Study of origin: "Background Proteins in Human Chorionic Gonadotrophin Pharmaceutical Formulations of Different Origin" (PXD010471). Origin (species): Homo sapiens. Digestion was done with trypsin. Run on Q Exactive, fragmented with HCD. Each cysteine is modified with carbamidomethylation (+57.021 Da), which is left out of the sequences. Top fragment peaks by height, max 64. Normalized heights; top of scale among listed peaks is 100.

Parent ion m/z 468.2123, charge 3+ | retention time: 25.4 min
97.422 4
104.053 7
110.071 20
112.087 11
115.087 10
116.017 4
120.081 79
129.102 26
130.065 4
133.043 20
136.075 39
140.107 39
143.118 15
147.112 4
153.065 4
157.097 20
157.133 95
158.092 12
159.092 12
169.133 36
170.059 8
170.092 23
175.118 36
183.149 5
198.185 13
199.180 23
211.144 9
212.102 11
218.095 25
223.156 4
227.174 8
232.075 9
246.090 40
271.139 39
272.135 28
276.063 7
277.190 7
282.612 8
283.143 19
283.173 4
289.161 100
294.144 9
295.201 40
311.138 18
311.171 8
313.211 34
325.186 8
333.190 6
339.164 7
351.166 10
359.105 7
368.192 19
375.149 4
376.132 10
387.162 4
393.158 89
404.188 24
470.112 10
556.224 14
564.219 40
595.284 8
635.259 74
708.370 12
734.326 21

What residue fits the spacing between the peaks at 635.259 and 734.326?
Spacing 99.067 -> valine (V), residue mass 99.068.

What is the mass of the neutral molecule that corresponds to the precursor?
That works out to 1401.615 Da: (m/z − 1.00728) × 3.

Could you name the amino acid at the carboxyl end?
Arginine (R)

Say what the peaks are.
y1 +R = 175.118; y2 +N = 289.161; y3 +D = 404.188; y4 +C = 564.219; y4 2+ = 282.612; y5 +A = 635.259; y6 +V = 734.326; b2 +NM = 246.090; b3 +F = 393.158; b4 +Y = 556.224; y1-NH3 = 158.092; y2-NH3 = 272.135; y3-NH3 = 387.162; b3-H2O = 375.149; b3-NH3 = 376.132; a2 = 218.095; internal-AC = 232.075; internal-CD = 276.063; internal-FY-CO = 283.143; internal-FY = 311.138; imm(M) = 104.053; imm(R-NH3) = 112.087; imm(F) = 120.081; imm(C(cam)) = 133.043; imm(Y) = 136.075

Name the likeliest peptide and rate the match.
NMFYIVACDNR
Confidence: 99%

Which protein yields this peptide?
Non-secretory ribonuclease (RNASE2, P10153), residues 131 to 141.

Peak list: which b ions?
b2, b3 and b4.